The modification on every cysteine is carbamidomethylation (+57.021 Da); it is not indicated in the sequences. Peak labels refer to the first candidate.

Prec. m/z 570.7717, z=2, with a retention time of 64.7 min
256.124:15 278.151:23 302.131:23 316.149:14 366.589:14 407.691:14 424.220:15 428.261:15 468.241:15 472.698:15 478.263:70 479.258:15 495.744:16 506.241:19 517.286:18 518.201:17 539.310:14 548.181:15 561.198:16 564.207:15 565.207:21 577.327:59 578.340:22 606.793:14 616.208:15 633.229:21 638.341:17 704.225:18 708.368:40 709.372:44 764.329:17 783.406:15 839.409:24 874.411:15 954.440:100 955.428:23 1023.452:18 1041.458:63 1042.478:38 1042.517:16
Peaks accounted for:
- y2 +MK, 278.151
- y4 +SI, 478.263
- y5 +V, 577.327
- y6 +M, 708.368
- y7 +M, 839.409
- y8 +D, 954.440
- y9 +S, 1041.458
- b3 +VSD, 302.131
- b5 +MM, 564.207
- y9-H2O, 1023.452
Peptide call: VSDMMVSIMK
Confidence: high
Modified residues: none
Chemical formula: C47H85N11O15S3
Error: -8.8 ppm
Intensity explained: 44%
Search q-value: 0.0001
Measured neutral mass: 1139.529 Da
Residues the ladder does not order: S7-I8, M9-K10

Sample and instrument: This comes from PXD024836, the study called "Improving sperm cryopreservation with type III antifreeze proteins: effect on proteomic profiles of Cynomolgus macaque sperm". Proteins were subjected to digestion with trypsin. Mass spectrometer used: timsTOF Pro.